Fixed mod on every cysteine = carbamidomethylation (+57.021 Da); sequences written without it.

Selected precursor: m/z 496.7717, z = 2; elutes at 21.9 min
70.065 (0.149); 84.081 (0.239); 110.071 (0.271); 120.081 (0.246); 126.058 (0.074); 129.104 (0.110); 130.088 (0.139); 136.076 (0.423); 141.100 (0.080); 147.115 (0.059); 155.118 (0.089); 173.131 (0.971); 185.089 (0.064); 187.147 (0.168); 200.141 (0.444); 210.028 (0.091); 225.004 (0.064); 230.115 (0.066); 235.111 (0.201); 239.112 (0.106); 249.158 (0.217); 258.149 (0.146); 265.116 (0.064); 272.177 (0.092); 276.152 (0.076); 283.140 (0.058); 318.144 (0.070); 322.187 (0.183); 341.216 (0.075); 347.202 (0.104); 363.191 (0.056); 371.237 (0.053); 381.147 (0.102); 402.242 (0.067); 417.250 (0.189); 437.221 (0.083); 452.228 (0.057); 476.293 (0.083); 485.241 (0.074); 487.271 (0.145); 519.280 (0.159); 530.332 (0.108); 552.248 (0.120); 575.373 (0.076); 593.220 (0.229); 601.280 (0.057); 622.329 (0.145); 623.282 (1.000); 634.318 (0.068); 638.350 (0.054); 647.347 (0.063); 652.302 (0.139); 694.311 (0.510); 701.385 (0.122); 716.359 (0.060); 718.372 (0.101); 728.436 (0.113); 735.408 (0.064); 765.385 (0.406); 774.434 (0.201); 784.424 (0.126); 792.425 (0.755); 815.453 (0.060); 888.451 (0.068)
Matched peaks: immonium K-17 (84.081) | y1-18 (129.104) | y1-17 (130.088) | y1 (147.115) | a2 (173.131) | b3 (258.149) | b4 (371.237) | y5 (622.329) | y6-17 (718.372) | y7-64 (728.436) | y6 (735.408) | y7-18 (774.434) | y7 (792.425)
First choice: SLGIM[Oxidation]QTVK [strong, 95%]
Mods: oxidation on M5 | Molecular formula: C42H77N11O14S | Precursor error: -8.4 ppm | Share of listed intensity explained: 29% | Cleavages seen: 4 of 8 | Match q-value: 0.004 | Protein: Condensin-2 complex subunit G2 (NCAPG2, Q86XI2) | Protein positions: 909-917 | Measured neutral mass: 991.529 Da

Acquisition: Organism of origin: Homo sapiens. Sample details: strain: HEK293; material: cells; genotype: overexpression of FLAG-ANKRD55 isoform 001; extract: total protein extract, FLAG immunoprecipitate; method: nanoLC-MS/MS, LTQ Orbitrap XL, DDA CID. Proteins were proteolysed with trypsin. Spectra were acquired by CID fragmentation.